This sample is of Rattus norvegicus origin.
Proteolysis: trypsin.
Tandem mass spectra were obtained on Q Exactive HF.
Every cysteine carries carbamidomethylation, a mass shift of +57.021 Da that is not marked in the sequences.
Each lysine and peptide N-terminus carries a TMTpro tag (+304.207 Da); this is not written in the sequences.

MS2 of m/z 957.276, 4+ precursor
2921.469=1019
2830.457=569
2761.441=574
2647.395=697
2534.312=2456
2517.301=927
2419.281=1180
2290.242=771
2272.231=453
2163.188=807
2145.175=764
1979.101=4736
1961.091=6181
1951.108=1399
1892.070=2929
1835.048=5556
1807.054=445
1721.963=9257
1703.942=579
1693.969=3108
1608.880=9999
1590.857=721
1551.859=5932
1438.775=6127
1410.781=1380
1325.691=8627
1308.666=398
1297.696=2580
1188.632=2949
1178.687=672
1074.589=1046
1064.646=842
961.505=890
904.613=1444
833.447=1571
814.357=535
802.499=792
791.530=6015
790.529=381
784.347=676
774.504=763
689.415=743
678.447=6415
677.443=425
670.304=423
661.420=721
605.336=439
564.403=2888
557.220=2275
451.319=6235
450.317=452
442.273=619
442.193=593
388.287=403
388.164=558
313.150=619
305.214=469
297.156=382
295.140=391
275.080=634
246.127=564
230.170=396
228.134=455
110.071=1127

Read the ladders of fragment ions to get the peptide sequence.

Charge 4+ and m/z 957.276 put the neutral mass of the precursor at 3825.075 Da.

y ions in order from the C-terminus, measured from water plus a proton (19.018):
y1 451.319: +432.301 = K(+304.21)
y2 564.403: +113.084 = L/I
y3 678.447: +114.044 = N
y4 791.530: +113.083 = L/I
y5 904.613: +113.083 = L/I
y6 1064.646: +160.033 = C(+57.02)
y7 1178.687: +114.041 = N
Between the last y ion and the whole peptide (MH+): 2647.40 = a gap (residues unknown)

Take a proton (1.007) as the start and read the b series from the N-terminus:
b1 442.273: +441.266 = H with the terminal +304.21
b2 605.336: +163.063 = Y
b4 833.447: +228.111 = a gap that could be D + L/I, or E + V, or M + P
b5 961.505: +128.058 = Q
b6 1074.589: +113.084 = L/I
b7 1188.632: +114.043 = N
b8 1325.691: +137.059 = H
b9 1438.775: +113.084 = L/I
b10 1551.859: +113.084 = L/I
b11 1608.880: +57.021 = G
b12 1721.963: +113.083 = L/I
b13 1835.048: +113.085 = L/I
b14 1892.070: +57.022 = G
b15 1979.101: +87.031 = S
b17 2163.188: +184.087 = a gap that could be P + S

From b 2163.188, y 1178.687 and the neutral mass: 485.21 = a gap (residues unknown)

The steps fix HY(228.111 Da)QLNHLLGLLGS(184.087 Da)(485.21 Da)NCLLNLK, where a mass stands for residues that they leave open. L = Leu or Ile.

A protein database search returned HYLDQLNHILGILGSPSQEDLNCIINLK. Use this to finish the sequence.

228.111 Da is LD, whose residues add up to 228.111.
184.087 Da is PS, whose residues add up to 184.085.
485.21 Da is QEDL, whose residues add up to 485.212.
Peptide mass: 3825.074 Da (calculated).

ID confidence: firm, 99%
Annotation:
ion	m/z
Imm-H	110.07
internal LN	228.13
internal NC	275.08
internal PSQ-H2O	295.14
whole tag	305.21
internal PSQ	313.15
internal LNC	388.16
internal PSQE	442.19
b1	442.27
y1	451.32
internal PSQED	557.22
y2	564.40
b2	605.34
y3-NH3	661.42
internal PSQEDL	670.30
y3	678.45
y4-NH3	774.50
y4	791.53
b4	833.45
y5	904.61
b5	961.51
y6	1064.65
b6	1074.59
y7	1178.69
b7	1188.63
a8	1297.70
b8-NH3	1308.67
b8	1325.69
a9	1410.78
b9	1438.78
b10	1551.86
b11-H2O	1590.86
b11	1608.88
a12	1693.97
b12-H2O	1703.94
b12	1721.96
a13	1807.05
b13	1835.05
b14	1892.07
a15	1951.11
b15-H2O	1961.09
b15	1979.10
b17-H2O	2145.18
b17	2163.19
b20-H2O	2517.30